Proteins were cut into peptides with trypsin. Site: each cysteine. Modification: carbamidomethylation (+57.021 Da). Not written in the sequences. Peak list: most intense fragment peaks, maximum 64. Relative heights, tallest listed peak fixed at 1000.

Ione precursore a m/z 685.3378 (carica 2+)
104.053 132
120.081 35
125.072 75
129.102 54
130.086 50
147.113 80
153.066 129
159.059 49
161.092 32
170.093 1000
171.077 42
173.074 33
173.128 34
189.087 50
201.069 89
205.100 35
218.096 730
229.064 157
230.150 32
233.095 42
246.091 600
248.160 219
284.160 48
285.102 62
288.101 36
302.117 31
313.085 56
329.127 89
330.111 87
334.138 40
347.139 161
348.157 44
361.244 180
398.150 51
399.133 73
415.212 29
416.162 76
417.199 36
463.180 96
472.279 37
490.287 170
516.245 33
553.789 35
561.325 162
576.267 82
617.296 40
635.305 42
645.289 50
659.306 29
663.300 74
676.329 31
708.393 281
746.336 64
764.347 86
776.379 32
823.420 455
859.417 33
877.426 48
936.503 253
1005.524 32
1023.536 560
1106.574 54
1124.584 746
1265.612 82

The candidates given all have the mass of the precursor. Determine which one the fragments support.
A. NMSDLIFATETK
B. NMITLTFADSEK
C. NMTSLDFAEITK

C, i.e. NMTSLDFAEITK. Counting the matched b and y ions gives 4 for A, 3 for B and 12 for C.

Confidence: near certain, 99%
Interpreted peaks: 104.053 [M immonium], 120.081 [F immonium], 129.102 [y1-H2O], 130.086 [y1-NH3], 147.113 [y1], 161.092 [internal-TS-CO], 171.077 [internal-TS-H2O], 189.087 [internal-TS], 205.100 [internal-MT-CO], 218.096 [a2], 229.064 [b2-NH3], 230.150 [y2-H2O], 233.095 [internal-MT], 246.091 [b2], 248.160 [y2], 329.127 [b3-H2O], 330.111 [b3-NH3], 334.138 [internal-DFA], 347.139 [b3], 348.157 [internal-FAE], 361.244 [y3], 416.162 [b4-H2O], 417.199 [internal-TSLD], 463.180 [internal-DFAE], 472.279 [y4-H2O], 490.287 [y4], 553.789 [y10-H2O++], 561.325 [y5], 676.329 [p-H2O++], 708.393 [y6], 823.420 [y7], 936.503 [y8], 1005.524 [y9-H2O], 1023.536 [y9], 1106.574 [y10-H2O], 1124.584 [y10]